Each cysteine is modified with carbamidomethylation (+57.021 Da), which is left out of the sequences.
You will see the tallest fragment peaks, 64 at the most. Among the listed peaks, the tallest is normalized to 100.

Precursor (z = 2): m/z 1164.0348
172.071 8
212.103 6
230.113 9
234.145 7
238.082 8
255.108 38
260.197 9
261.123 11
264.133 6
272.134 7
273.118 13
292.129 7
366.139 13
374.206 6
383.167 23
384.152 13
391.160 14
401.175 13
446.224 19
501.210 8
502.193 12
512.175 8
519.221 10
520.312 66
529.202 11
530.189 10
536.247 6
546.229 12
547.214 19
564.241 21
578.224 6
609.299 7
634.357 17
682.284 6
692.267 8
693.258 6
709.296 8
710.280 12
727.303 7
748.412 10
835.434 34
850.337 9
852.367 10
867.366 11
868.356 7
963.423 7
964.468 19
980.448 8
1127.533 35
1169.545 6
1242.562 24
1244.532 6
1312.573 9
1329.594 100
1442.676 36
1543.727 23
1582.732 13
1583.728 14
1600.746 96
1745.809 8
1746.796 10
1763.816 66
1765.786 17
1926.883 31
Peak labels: y2 (260.197); y4 (520.312); y5 (634.357); y7 (835.434); y8 (964.468); y9 (1127.533); y10 (1242.562); y11 (1329.594); y12 (1442.676); y13 (1543.727); y14 (1600.746); y15 (1763.816); y16 (1926.883); b2 (172.071); b3 (273.118); b4 (401.175); b5 (564.241); b6 (727.303); y11-NH3 (1312.573); y14-H2O (1582.732); y14-NH3 (1583.728); y15-H2O (1745.809); y15-NH3 (1746.796); b3-H2O (255.108); b4-H2O (383.167); b4-NH3 (384.152); b5-H2O (546.229); b5-NH3 (547.214); b6-H2O (709.296); b6-NH3 (710.280); b8-H2O (867.366); b9-H2O (980.448); a5 (536.247); internal NP (212.103); internal TQ (230.113); internal PY (261.123); internal QY-CO (264.133); internal QY (292.129); internal PYI (374.206)
Top hit: NGTQYYGTISDYESNNPYIK
Certainty: 0.90
Other possibilities: none in contention
Mods: none; Calculated monoisotopic mass: 2326.0390 Da; Share of listed intensity explained: 79%; From protein: Putative lipoprotein (PBR_1496, D8DTR2); Protein positions: 175-194; Precursor neutral mass: 2326.055 Da; Residues the ladder does not order: N1-G2, S14-N15, P17-Y18, I19-K20
Likely also present: FQDAEDECYGFINEYPDSK/2 at m/z 1163.97, with y2 (234.145); b3 (391.160); y4 (446.224); y7 (852.367); y10 (1169.545)

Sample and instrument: Sample organism: Segatella baroniae B14. Recorded for this sample: strain: B14; material: cells; medium: M2-B. Proteins were digested with trypsin. Which instrument and fragmentation? Q Exactive HF and HCD.